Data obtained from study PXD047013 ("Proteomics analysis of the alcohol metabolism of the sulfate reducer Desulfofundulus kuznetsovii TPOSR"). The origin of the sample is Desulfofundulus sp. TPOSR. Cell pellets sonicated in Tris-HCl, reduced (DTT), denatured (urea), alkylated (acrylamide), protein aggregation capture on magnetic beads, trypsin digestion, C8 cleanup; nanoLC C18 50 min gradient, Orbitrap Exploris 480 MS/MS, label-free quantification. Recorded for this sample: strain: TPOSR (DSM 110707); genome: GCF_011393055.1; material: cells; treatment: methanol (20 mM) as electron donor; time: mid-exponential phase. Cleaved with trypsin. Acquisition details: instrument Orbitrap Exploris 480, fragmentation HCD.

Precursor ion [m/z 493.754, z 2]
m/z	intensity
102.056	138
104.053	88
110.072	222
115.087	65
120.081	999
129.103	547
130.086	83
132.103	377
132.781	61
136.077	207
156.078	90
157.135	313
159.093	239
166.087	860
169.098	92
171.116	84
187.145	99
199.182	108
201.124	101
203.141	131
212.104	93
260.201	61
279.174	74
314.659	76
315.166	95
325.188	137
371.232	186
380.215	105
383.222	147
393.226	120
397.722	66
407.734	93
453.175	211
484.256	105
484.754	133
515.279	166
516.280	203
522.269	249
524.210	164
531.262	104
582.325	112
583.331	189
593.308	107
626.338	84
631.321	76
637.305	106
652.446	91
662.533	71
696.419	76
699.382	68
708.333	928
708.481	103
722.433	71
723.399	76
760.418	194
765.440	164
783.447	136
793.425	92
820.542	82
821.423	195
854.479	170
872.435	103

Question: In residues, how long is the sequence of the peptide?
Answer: 9 residues long.

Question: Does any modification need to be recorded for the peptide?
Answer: Nope.

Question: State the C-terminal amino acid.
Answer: Phenylalanine, F.

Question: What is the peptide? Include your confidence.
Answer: ALAHEADLF [confident, 98%]

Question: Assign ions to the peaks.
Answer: 102.056 -> Imm-E, 110.072 -> Imm-H, 120.081 -> Imm-F, 157.135 -> a_2, 166.087 -> y_1, 279.174 -> y_2, 393.226 -> b_4, 453.175 -> internal HEAD, 484.754 -> prec-H2O^2, 522.269 -> b_5, 593.308 -> b_6, 708.333 -> b_7, 793.425 -> a_8, 821.423 -> b_8

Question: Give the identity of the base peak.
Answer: The signal at m/z 120.081 is annotated Imm-F: the immonium ion of phenylalanine.

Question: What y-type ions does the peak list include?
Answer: y1 and y2.

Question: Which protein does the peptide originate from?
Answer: short-chain-enoyl-CoA hydratase (GFC01_17410, A0A6N7IWQ9, Desulfofundulus thermobenzoicus), residues 225 to 233 (other genes whose proteins hold it: 2).